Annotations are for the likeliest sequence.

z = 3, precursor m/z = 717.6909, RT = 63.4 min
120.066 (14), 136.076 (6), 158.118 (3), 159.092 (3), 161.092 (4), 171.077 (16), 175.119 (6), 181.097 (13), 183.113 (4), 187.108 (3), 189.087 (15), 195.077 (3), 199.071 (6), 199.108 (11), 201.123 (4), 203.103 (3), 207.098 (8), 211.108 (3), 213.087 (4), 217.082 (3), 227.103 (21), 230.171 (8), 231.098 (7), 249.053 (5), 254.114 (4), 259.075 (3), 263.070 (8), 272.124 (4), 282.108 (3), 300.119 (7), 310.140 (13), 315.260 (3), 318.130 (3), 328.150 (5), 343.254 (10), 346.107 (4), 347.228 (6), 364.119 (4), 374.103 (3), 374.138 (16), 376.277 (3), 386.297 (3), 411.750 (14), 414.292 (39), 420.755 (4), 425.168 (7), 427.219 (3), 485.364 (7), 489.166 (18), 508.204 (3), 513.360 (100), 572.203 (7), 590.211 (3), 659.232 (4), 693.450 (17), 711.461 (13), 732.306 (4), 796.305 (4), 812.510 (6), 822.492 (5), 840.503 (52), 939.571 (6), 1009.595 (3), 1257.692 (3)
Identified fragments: y1 +T 120.066; y2 +S 207.098; y7 796.305; b1 +[TMT6plex]-L 343.254; b2 +A 414.292; b3 +V 513.360; b5 +PT 711.461; b6 +E 840.503; b7 +V 939.571; y2-H2O 189.087; y7-CH4SO 732.306; b5-H2O 693.450; b6-H2O 822.492; a1 315.260; a2 386.297; a3 485.364; a6 812.510; internal PT-H2O 181.097; internal VS 187.108; internal DT-H2O 199.071; internal PT 199.108; internal TE-CO 203.103; internal TE-H2O 213.087; internal DT 217.082; internal PE 227.103; internal TE 231.098; internal M[Oxidation]D 263.070; internal STE-H2O 300.119; internal PTE-H2O 310.140; internal STE 318.130; internal PTE 328.150; internal M[Oxidation]DT-H2O 346.107; internal M[Oxidation]DT 364.119; internal PEM[Oxidation] 374.138; internal VPTE 427.219; internal PEM[Oxidation]D 489.166; internal PEM[Oxidation]DT 590.211; whole tag 230.171
Suggested sequence: [TMT6plex]-LAVPTEVSTEVPEM[Oxidation]DTST
Reliability: 0.99
PTMs: a TMT 6/10/11-plex tag on the N-terminus and oxidation on M14
Formula: C88[13C]4H152N19[15N]O36S
Error: +0.2 ppm
Backbone bonds with an ion: 9 of 17
Protein: Zinc finger protein 593 (ZNF593, O00488)
Position in protein: 117-134
Taxon: Homo sapiens
Observed mass: 2150.051 Da
Stretches of unproven order: P4-T5, S8-V11, P12-T16

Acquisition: The sample material stems from Homo sapiens. Experimental condition: strain: HEK293; material: cell lysate; treatment: anti-myc co-immunoprecipitation (PMP22 bait); extract: anti-myc immunoprecipitate; method: TMT 6-plex, MudPIT LC-MS/MS. Cleaved with trypsin. Fragmented using HCD.